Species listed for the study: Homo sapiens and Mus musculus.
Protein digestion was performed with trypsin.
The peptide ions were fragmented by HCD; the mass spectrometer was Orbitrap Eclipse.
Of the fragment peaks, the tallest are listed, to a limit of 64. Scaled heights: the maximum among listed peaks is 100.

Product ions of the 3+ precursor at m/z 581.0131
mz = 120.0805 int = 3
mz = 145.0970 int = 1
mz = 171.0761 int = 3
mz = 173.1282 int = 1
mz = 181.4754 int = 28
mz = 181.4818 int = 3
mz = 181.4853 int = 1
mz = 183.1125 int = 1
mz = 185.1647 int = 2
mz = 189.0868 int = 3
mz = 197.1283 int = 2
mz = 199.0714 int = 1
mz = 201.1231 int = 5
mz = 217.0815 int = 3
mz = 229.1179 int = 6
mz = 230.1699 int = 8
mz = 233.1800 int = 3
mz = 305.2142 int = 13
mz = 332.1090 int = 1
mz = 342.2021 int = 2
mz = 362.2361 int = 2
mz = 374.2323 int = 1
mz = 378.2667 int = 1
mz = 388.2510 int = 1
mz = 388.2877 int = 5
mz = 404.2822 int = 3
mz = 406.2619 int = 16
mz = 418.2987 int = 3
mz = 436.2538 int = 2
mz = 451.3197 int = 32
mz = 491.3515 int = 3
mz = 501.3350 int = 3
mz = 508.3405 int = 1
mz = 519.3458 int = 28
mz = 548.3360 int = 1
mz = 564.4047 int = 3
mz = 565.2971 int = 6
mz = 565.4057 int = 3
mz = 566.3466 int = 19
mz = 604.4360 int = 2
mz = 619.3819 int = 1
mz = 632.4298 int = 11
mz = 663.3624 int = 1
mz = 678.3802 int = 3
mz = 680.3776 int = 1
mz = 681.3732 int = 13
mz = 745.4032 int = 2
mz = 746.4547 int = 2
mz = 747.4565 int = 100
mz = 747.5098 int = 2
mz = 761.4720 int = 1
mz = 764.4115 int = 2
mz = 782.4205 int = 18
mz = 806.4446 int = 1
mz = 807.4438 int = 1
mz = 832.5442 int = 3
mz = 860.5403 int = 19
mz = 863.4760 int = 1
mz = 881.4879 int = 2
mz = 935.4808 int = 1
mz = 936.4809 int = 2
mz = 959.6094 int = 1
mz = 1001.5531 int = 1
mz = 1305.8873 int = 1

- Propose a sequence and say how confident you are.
  [+304.2071]-TLIDLVTDDK[+304.2071]
How sure: 0.99

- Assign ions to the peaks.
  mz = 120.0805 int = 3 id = none
mz = 145.0970 int = 1 id = none
mz = 171.0761 int = 3 id = none
mz = 173.1282 int = 1 id = VT-28 internal
mz = 181.4754 int = 28 id = none
mz = 181.4818 int = 3 id = none
mz = 181.4853 int = 1 id = none
mz = 183.1125 int = 1 id = VT-18 internal
mz = 185.1647 int = 2 id = none
mz = 189.0868 int = 3 id = TD-28 internal
mz = 197.1283 int = 2 id = none
mz = 199.0714 int = 1 id = TD-18 internal
mz = 201.1231 int = 5 id = VT internal
mz = 217.0815 int = 3 id = TD internal
mz = 229.1179 int = 6 id = ID internal
mz = 230.1699 int = 8 id = none
mz = 233.1800 int = 3 id = none
mz = 305.2142 int = 13 id = tag ion
mz = 332.1090 int = 1 id = TDD internal
mz = 342.2021 int = 2 id = LID internal
mz = 362.2361 int = 2 id = none
mz = 374.2323 int = 1 id = none
mz = 378.2667 int = 1 id = a1
mz = 388.2510 int = 1 id = none
mz = 388.2877 int = 5 id = none
mz = 404.2822 int = 3 id = none
mz = 406.2619 int = 16 id = b1
mz = 418.2987 int = 3 id = none
mz = 436.2538 int = 2 id = none
mz = 451.3197 int = 32 id = y1
mz = 491.3515 int = 3 id = a2
mz = 501.3350 int = 3 id = b2-18
mz = 508.3405 int = 1 id = none
mz = 519.3458 int = 28 id = b2
mz = 548.3360 int = 1 id = y2-18
mz = 564.4047 int = 3 id = none
mz = 565.2971 int = 6 id = none
mz = 565.4057 int = 3 id = none
mz = 566.3466 int = 19 id = y2
mz = 604.4360 int = 2 id = a3
mz = 619.3819 int = 1 id = none
mz = 632.4298 int = 11 id = b3
mz = 663.3624 int = 1 id = y3-18
mz = 678.3802 int = 3 id = none
mz = 680.3776 int = 1 id = none
mz = 681.3732 int = 13 id = y3
mz = 745.4032 int = 2 id = none
mz = 746.4547 int = 2 id = none
mz = 747.4565 int = 100 id = b4
mz = 747.5098 int = 2 id = none
mz = 761.4720 int = 1 id = none
mz = 764.4115 int = 2 id = y4-18
mz = 782.4205 int = 18 id = y4
mz = 806.4446 int = 1 id = none
mz = 807.4438 int = 1 id = none
mz = 832.5442 int = 3 id = a5
mz = 860.5403 int = 19 id = b5
mz = 863.4760 int = 1 id = y5-18
mz = 881.4879 int = 2 id = y5
mz = 935.4808 int = 1 id = none
mz = 936.4809 int = 2 id = none
mz = 959.6094 int = 1 id = b6
mz = 1001.5531 int = 1 id = none
mz = 1305.8873 int = 1 id = none

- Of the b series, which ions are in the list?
  b1, b2, b3, b4, b5 and b6.

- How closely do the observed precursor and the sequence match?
  The m/z calculates to 581.0128, so the error is +0.5 ppm.

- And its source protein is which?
  Zinc finger E-box-binding homeobox 2 (ZEB2, O60315, Homo sapiens), residues 561 to 570 (other genes whose proteins hold it: 1).

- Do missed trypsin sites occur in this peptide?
  None were missed.